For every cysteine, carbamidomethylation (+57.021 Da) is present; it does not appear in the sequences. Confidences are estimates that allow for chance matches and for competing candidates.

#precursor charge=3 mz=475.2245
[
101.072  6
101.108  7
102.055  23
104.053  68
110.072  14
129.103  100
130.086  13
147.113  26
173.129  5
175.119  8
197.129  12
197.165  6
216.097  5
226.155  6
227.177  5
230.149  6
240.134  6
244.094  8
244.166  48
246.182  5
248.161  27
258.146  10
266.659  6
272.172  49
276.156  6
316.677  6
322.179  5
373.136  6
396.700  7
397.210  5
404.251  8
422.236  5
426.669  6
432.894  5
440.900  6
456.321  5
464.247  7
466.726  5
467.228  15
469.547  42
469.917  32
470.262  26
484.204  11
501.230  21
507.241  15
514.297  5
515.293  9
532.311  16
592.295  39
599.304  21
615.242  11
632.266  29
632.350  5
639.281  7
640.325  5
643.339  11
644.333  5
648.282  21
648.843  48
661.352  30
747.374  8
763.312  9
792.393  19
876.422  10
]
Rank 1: KNEEMMEQKEK
Estimated confidence: 99%
Explained intensity: 51%
Bond coverage: 8 of 10
Protein match: Guanylate-binding protein 2 (GBP2, P32456)
Protein's organism: Homo sapiens
Assigned peaks:
m/z 147.11: y1+
m/z 276.16: y2+
m/z 404.25: y3+
m/z 532.31: y4+
m/z 266.66: y4++
m/z 661.35: y5+
m/z 792.39: y6+
m/z 396.70: y6++
m/z 648.28: y10++
m/z 501.23: b4+
m/z 632.27: b5+
m/z 763.31: b6+
m/z 639.28: b10++
m/z 129.10: y1-H2O+
m/z 130.09: y1-NH3+
m/z 258.15: y2-H2O+
m/z 514.30: y4-H2O+
m/z 643.34: y5-H2O+
m/z 484.20: b4-NH3+
m/z 615.24: b5-NH3+
m/z 101.11: a1+
m/z 469.55: p-NH3+++
m/z 373.14: int NEE
m/z 101.07: Q immonium
m/z 102.06: E immonium
m/z 104.05: M immonium

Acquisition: The sample was obtained from Homo sapiens. Experimental condition: material: glioblastoma cell line cells. Method used for fragmentation: HCD.